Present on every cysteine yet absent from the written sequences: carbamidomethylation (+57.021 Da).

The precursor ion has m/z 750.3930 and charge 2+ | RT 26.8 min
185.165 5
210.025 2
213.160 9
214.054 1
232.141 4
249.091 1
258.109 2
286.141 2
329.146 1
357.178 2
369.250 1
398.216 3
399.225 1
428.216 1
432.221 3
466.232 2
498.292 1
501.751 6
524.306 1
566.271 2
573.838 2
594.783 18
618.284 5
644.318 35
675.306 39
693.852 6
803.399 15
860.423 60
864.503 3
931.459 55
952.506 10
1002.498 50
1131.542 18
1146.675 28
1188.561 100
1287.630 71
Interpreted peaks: {"y13": 1188.561, "y14": 1287.630, "y9": 860.423, "y10": 931.459, "y11": 1002.498, "y7": 675.306, "y14^2+": 644.318, "y12": 1131.542, "y13^2+": 594.783, "y8": 803.399, "b2": 213.160, "y11^2+": 501.751, "y15^2+": 693.852, "y6": 618.284, "a2": 185.165, "y2": 232.141, "y4": 432.221, "internal VGE": 286.141, "y10^2+": 466.232, "internal GEA": 258.109, "internal VGEA": 357.178, "y12^2+": 566.271, "b5": 498.292, "b4": 369.250, "internal GEAA": 329.146}
ID: LVVGEAAGKGGEAEGR [secure, 99%]
PTMs: none
Protein match: Glycoside hydrolase (CHLRE_03g171050v5, A0A2K3DX29)
Protein's organism: Chlamydomonas reinhardtii
Observed mass: 1498.771 Da
Residues whose order the peaks leave open: G11-E12, A13-E14, G15-R16

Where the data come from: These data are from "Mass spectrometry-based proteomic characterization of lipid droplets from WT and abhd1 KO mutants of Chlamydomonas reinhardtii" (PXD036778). The specimen is from Chlamydomonas reinhardtii. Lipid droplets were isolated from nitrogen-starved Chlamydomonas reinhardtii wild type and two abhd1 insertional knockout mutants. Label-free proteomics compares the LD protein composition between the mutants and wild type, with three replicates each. Experimental condition: material: isolated lipid droplets; treatment: nitrogen starvation; genotype: abhd1-2 knockout. Enzyme: trypsin. The mass spectrometer was Q Exactive HF.